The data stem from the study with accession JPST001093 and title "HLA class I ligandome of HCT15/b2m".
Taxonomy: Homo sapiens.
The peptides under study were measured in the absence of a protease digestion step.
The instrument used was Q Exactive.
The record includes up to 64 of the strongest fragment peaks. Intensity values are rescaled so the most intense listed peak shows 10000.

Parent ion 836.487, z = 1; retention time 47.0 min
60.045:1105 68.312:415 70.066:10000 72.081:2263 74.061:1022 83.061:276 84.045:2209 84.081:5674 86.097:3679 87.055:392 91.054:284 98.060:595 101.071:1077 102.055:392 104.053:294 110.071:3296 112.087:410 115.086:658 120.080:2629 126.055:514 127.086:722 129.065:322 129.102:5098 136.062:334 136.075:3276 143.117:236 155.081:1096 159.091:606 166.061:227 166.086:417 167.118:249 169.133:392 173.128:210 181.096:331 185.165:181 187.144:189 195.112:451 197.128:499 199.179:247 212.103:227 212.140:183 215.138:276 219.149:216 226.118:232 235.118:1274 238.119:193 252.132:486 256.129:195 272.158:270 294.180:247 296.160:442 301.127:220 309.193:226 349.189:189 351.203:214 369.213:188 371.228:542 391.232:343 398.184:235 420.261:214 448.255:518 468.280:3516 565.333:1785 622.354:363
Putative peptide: TLPGPVGVP
Confidence: 0.99
Modified residues: none; Calculated mass: 835.4804 Da; Matched intensity: 41%; Bond coverage: 5 of 8; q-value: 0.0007; Protein match: Collagen alpha-2(IV) chain (COL4A2, P08572); Residues: 1236-1244; Observed mass: 835.480 Da; Residues whose order the peaks leave open: T1-L2, P3-G4, V8-P9
Ions assigned: y3 +GVP 272.158; y4 +V 371.228; y5 +P 468.280; b2 +TL 215.138; b4 +PG 369.213; b6 +PV 565.333; b7 +G 622.354; y1-H2O 98.060; y2-H2O 197.128; b4-H2O 351.203; b5-H2O 448.255; a1 74.061; a2 187.144; internal-PGP 252.132; imm P 70.066; imm V 72.081; imm L/I 86.097